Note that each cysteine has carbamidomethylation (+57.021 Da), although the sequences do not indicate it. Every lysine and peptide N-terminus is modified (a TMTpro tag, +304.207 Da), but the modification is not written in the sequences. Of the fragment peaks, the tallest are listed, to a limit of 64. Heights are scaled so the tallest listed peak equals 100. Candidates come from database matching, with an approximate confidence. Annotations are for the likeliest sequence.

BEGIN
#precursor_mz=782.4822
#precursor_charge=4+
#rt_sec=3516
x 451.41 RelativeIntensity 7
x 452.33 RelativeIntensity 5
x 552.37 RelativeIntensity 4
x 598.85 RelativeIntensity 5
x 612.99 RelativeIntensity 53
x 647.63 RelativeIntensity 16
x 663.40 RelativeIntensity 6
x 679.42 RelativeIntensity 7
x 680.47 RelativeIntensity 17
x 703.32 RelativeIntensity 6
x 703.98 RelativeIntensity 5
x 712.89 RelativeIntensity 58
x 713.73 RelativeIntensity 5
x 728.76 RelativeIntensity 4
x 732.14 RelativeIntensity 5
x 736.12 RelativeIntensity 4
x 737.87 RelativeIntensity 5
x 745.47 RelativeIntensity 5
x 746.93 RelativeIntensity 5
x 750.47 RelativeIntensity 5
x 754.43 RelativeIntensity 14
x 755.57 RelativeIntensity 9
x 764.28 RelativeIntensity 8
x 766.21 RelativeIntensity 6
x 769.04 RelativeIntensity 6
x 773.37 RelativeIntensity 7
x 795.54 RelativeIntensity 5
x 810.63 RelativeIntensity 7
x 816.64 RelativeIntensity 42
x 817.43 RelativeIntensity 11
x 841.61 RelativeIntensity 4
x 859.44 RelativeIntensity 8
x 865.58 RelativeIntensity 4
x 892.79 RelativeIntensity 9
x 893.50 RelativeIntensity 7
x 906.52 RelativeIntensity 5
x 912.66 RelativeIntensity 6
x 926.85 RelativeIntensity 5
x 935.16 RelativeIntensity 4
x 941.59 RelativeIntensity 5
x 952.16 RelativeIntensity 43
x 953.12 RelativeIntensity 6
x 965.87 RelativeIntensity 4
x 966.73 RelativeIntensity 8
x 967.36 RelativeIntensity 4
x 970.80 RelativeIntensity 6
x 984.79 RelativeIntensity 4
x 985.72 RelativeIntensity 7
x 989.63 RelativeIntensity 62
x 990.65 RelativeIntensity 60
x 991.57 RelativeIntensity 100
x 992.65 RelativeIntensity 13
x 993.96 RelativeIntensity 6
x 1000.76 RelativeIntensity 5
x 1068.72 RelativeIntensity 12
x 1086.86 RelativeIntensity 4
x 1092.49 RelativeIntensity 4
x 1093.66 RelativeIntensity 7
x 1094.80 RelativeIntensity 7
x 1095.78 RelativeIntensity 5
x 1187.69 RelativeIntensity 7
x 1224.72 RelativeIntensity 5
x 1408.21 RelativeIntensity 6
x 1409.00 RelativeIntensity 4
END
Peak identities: y_1 +K at 451.41, y_2 +T at 552.37, y_3 +Q at 680.47, y_4 +D at 795.54, y_6 +PV at 991.57, y_8 +PV at 1187.69, y_12^2 at 952.16, y_16^3 at 892.79, b_3 +FVQ at 679.42, b_5^2 +LK at 612.99, b_8^2 +PGE at 754.43, b_9^2 +K at 970.80, b_9^3 at 647.63, b_11^2 +PV at 1068.72, b_11^3 at 712.89, b_14^3 +PVD at 816.64, b_15^3 +Q at 859.44, y_3-NH3 at 663.40, y_6 isotope at 992.65
Candidate peptides:
1. FVQLKPGEKPVPVDQTK 99%
PTMs: only the fixed ones; Monoisotopic mass: 3125.8959 Da; Error: +1.2 ppm; Cleavages seen: 10 of 16; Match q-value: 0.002; Protein match: Mediator of RNA polymerase II transcription subunit 6 (MED6, O75586); Taxon: Homo sapiens; Measured neutral mass: 3125.900 Da; Stretches of unproven order: V2-Q3, L4-K5, P6-E8, P10-V11, P12-V13

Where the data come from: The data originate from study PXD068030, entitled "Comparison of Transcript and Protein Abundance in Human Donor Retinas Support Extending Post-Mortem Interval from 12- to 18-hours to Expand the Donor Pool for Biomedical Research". Sampled organism(s): Homo sapiens. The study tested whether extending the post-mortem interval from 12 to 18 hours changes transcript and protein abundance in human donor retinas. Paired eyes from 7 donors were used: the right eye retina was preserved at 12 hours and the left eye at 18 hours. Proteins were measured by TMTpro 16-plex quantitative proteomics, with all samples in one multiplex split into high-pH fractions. Experimental condition: material: retina (macular punch inferior to fovea); mixed in multiplex: post-mortem interval 12 h and 18 h, 7 donors; fraction: high pH fraction 40% acetonitrile. The proteins had been digested by trypsin. Note that the data were acquired on Orbitrap Eclipse with CID fragmentation. Fragment m/z values are accurate only to about 0.5.